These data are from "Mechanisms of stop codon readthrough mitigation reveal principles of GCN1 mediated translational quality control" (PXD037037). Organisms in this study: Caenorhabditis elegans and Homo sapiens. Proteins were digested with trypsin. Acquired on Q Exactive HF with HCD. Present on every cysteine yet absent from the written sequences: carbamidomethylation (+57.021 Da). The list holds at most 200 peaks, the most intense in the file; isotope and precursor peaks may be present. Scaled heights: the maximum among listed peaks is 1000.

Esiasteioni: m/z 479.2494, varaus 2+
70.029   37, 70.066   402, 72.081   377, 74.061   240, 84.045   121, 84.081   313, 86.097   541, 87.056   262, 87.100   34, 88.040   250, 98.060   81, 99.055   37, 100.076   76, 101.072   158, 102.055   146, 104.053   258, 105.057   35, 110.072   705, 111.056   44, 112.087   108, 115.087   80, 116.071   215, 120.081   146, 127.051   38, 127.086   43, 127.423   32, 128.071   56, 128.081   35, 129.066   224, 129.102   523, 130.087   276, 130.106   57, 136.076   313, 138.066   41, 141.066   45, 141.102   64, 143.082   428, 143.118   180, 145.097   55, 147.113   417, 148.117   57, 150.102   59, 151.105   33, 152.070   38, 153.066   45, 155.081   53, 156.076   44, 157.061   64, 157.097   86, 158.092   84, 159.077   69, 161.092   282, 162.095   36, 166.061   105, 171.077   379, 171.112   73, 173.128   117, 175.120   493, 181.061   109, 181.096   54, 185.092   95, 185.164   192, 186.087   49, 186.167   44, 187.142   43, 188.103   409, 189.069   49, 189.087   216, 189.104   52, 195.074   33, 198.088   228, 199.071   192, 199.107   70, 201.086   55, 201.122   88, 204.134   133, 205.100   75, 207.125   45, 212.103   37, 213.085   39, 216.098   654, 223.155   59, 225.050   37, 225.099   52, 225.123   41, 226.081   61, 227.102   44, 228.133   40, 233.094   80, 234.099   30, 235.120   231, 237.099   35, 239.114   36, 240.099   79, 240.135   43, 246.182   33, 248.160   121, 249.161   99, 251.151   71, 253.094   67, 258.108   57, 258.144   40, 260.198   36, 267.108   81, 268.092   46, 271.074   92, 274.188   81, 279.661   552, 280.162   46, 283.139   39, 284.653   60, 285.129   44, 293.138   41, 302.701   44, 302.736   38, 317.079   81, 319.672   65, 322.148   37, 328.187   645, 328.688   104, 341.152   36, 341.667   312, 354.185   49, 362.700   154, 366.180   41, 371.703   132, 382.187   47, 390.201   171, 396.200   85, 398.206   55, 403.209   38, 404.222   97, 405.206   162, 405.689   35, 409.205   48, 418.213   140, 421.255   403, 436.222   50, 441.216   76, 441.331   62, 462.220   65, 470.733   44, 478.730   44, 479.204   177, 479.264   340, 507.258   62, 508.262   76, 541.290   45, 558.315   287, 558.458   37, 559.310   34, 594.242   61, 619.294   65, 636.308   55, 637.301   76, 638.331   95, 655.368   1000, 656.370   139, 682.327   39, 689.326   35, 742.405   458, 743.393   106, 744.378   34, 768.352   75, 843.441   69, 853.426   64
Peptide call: NTSPHFVR [0.99]
Modifications: none; Molecular formula: C42H64N14O12; Calculated mass: 956.4828 Da; Matched intensity: 46%
Interpreted peaks:
70.07 → imm P
72.08 → imm V
74.06 → imm T
87.06 → a1+
110.07 → imm H
112.09 → imm R-NH3
120.08 → imm F
157.10 → int. SP-CO
158.09 → y1-NH3+
161.09 → int. TS-CO
162.10 → int. TS-CO isotope
171.08 → int. TS-H2O
175.12 → y1+
185.09 → int. SP
188.10 → a2+
189.09 → int. TS
189.10 → a2+ isotope
198.09 → b2-H2O+
199.07 → b2-NH3+
207.13 → int. PH-CO
216.10 → b2+
235.12 → int. PH
274.19 → y2+
279.66 → y4++
280.16 → y4++ isotope
319.67 → y5-NH3++
328.19 → y5++
328.69 → y5++ isotope
362.70 → y6-H2O++
371.70 → y6++
382.19 → int. PHF
421.26 → y3+
470.73 → precursor-NH3++
541.29 → y4-NH3+
558.32 → y4+
655.37 → y5+
656.37 → y5+ isotope
742.41 → y6+
843.44 → y7+